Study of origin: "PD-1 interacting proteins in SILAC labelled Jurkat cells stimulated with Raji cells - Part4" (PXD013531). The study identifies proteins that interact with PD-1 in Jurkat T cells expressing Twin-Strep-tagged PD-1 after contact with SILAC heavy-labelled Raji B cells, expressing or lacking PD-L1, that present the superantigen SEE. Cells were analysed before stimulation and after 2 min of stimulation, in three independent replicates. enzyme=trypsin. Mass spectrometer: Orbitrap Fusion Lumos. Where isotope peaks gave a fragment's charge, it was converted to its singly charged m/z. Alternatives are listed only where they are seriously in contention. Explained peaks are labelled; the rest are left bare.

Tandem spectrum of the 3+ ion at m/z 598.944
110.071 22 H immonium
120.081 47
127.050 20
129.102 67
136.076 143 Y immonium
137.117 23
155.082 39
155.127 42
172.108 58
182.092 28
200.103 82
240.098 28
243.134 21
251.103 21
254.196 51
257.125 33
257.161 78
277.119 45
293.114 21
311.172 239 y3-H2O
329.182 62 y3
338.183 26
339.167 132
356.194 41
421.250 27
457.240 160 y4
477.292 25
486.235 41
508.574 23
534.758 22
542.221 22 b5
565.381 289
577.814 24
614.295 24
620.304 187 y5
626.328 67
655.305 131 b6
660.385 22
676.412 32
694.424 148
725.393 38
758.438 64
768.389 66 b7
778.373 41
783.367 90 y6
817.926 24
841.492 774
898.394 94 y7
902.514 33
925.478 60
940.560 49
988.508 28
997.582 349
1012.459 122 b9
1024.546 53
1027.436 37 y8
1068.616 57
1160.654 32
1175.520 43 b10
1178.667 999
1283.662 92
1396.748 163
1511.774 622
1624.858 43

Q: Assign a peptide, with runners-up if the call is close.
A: STHSELLEDYYQSGR(+10)
Posterior probability: 99%
Other possibilities: none close

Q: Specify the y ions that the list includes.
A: y3, y4, y5, y6, y7 and y8.

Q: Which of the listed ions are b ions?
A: b5, b6, b7, b9 and b10.

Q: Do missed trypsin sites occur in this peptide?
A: No missed sites.